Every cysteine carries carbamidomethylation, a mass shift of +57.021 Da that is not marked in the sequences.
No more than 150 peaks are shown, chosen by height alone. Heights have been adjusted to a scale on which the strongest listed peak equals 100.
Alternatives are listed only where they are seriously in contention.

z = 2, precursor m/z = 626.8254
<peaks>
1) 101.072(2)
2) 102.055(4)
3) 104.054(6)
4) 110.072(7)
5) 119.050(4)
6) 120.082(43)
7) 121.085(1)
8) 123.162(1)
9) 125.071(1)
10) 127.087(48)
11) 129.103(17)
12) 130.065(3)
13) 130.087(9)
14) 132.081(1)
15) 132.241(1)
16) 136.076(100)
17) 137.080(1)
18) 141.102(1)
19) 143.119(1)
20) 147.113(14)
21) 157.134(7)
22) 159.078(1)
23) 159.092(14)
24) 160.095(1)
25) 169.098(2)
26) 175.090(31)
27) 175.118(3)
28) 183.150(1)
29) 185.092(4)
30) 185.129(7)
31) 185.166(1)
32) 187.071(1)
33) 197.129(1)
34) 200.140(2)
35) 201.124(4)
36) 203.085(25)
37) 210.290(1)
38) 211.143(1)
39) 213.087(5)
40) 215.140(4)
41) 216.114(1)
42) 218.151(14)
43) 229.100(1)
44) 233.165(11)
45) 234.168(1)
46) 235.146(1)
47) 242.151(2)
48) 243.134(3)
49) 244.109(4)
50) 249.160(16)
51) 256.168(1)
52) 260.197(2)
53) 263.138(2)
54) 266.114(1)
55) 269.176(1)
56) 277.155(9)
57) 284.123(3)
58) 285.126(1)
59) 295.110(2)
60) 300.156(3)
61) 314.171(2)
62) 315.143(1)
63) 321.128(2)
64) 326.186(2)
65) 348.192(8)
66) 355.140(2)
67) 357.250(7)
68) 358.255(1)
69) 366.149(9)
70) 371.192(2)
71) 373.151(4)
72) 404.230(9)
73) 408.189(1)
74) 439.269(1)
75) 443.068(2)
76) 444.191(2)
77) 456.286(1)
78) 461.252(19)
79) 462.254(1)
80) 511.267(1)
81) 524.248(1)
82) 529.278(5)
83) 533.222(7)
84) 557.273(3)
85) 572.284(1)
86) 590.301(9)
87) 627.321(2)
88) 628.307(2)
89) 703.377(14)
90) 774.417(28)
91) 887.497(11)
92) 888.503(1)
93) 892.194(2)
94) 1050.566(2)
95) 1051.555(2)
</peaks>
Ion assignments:
imm E: 102.055
imm M: 104.054
y1-H2O: 129.103
y1-NH3: 130.087
imm Y: 136.076
imm Y M+1: 137.080
y1: 147.113
internal LA-CO: 157.134
internal EG-CO: 159.078
imm W: 159.092
imm W M+1: 160.095
a2: 175.090
internal LA: 185.129
internal EG: 187.071
y2-H2O: 200.140
y2-NH3: 201.124
b2: 203.085
internal LE-CO: 215.140
internal GW-CO: 216.114
y2: 218.151
internal LE: 243.134
internal GW: 244.109
internal YL-CO: 249.160
internal YL: 277.155
internal MY: 295.110
internal LEG: 300.156
internal ALE: 314.171
internal YLA: 348.192
internal EGW-H2O: 355.140
b3: 366.149
internal ALEG: 371.192
internal EGW: 373.151
y3: 404.230
internal EGWA: 444.191
y4: 461.252
y4 M+1: 462.254
y5-H2O: 572.284
y5: 590.301
y6: 703.377
y7: 774.417
y8: 887.497
y8 M+1: 888.503
y9: 1050.566
Proposed peptide: AMYLALEGWAK (0.99)
Modified residues: none
Formula: C59H89N13O15S
Calculated monoisotopic mass: 1251.6322 Da
Error: +3.2 ppm
Protein match: Glucose-6-phosphate isomerase (pgi, A0A0B7H033)
Position in protein: 161-171
Observed mass: 1251.636 Da
Order not fixed by the main ion series: A1-M2

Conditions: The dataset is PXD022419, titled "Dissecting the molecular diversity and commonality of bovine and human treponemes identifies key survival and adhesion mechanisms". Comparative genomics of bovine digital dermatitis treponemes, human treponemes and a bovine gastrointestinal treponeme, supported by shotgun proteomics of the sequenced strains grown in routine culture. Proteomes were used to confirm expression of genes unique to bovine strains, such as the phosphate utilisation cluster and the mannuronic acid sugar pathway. Cleaved with trypsin. Instrument | Q Exactive.